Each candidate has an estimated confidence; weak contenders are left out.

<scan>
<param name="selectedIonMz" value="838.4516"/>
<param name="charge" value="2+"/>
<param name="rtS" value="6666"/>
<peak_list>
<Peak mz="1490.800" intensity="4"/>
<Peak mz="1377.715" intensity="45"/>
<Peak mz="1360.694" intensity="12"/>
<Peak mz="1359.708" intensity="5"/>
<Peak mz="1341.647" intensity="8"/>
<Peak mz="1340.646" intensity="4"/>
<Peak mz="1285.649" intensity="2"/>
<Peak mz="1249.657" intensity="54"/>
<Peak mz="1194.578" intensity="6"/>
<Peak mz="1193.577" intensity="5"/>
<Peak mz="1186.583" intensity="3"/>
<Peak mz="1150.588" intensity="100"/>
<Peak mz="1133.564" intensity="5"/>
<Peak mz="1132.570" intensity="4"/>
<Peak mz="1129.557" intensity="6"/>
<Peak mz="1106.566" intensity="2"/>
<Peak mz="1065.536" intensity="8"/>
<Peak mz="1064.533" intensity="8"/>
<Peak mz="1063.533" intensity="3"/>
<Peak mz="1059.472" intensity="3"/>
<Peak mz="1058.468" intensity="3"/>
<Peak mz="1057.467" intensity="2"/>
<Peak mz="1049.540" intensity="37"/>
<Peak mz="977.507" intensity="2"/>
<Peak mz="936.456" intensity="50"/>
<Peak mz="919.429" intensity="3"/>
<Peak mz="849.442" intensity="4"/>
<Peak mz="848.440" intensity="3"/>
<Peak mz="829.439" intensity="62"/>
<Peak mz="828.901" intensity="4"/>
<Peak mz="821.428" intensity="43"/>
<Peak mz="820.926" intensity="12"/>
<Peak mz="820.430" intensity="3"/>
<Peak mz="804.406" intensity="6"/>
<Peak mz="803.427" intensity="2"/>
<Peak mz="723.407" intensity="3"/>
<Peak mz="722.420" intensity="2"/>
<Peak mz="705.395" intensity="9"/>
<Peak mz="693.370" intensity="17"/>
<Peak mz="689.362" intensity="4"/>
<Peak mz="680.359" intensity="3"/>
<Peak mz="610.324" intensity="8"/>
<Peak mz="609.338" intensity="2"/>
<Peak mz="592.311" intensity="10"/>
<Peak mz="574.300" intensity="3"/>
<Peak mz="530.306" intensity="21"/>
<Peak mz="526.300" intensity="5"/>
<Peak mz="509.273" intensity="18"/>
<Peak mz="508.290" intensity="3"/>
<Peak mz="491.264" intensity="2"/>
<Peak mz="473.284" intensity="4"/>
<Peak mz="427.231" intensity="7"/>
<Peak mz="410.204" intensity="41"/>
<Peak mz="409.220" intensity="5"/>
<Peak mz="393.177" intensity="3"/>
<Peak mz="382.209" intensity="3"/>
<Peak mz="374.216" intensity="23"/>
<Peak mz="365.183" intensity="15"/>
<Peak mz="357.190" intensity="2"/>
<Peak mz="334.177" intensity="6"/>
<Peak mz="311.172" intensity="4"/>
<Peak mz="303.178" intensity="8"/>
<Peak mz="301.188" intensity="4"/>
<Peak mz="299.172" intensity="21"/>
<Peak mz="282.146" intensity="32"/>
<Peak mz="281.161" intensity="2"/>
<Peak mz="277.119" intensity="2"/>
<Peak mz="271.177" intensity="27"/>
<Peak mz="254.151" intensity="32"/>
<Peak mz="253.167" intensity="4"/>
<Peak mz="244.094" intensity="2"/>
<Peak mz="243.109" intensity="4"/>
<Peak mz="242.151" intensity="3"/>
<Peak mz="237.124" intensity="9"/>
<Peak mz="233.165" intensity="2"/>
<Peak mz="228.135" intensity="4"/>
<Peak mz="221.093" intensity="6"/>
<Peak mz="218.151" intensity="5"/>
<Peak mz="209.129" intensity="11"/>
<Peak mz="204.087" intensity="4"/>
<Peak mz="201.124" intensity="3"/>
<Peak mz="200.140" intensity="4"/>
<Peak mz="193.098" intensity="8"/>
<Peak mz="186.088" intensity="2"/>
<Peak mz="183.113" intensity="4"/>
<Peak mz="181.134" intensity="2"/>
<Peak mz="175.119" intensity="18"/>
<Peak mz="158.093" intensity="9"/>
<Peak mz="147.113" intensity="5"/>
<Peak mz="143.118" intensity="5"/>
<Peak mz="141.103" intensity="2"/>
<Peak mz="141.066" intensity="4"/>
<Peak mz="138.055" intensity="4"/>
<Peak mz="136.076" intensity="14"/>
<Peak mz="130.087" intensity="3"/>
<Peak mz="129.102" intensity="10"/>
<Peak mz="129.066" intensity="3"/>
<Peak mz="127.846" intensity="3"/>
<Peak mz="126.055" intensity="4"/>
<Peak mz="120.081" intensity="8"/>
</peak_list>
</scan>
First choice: unassigned
Precursor neutral mass: 1674.889 Da

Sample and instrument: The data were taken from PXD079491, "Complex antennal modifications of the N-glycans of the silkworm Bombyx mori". Sample from Bombyx mori. Conditions of this sample: extract: HILIC glycopeptide enrichment, trypsin in-solution digest. Proteins were subjected to digestion with trypsin. Note that the data were acquired on Q Exactive HF with HCD fragmentation.